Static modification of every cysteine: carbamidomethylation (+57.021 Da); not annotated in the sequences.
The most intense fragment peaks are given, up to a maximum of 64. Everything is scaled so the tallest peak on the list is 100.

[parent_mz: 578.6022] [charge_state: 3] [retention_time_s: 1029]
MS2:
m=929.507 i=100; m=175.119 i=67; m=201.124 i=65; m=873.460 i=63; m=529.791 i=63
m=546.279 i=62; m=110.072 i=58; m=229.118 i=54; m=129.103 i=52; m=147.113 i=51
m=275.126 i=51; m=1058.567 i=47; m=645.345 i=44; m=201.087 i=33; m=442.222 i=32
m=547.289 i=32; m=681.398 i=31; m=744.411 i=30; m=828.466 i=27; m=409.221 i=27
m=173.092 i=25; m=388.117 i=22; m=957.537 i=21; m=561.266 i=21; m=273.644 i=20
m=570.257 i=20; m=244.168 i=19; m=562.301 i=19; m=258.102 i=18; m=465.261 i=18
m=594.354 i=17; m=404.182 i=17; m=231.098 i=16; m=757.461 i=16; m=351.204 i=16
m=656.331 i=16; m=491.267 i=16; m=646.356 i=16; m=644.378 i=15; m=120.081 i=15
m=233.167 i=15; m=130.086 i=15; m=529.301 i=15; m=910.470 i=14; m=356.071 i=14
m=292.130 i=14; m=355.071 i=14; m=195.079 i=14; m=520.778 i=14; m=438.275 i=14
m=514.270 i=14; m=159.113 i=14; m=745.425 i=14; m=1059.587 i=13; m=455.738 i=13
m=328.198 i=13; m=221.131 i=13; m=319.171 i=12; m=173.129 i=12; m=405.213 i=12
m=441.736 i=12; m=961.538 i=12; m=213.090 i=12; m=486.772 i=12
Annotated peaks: 175.119 is y1 +R, 409.221 is y3 +AY, 546.279 is y4 +H, 273.644 is y4 2+, 645.345 is y5 +V, 744.411 is y6 +V, 873.460 is y7 +E, 486.772 is y8 2+ +V, 656.331 is y11-NH3 2+, 388.117 is b3-H2O, 231.098 is a2, 110.072 is imm(H)
Best candidate: EEM[+15.9949]QNNVEVVHAYR
Confidence: 99%
Lower-ranked matches: none found
PTMs: oxidation on M3
Chemical formula: C72H112N22O26S
Calculated monoisotopic mass: 1732.7839 Da
Error: +0.5 ppm
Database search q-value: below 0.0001
Source protein: Protein NDRG1 (NDRG1, Q3SYX0)
Position in protein: 199-212
Species: Bos taurus
Order taken from the database: E1-N6, A12-Y13

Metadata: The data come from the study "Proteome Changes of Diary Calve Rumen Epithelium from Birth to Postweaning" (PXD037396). Material from Bos taurus was analysed. Recorded for this sample: strain: Holstein; material: rumen epithelium. Proteins were digested with trypsin. Peptides were fragmented with HCD and the spectra were recorded on Q Exactive HF.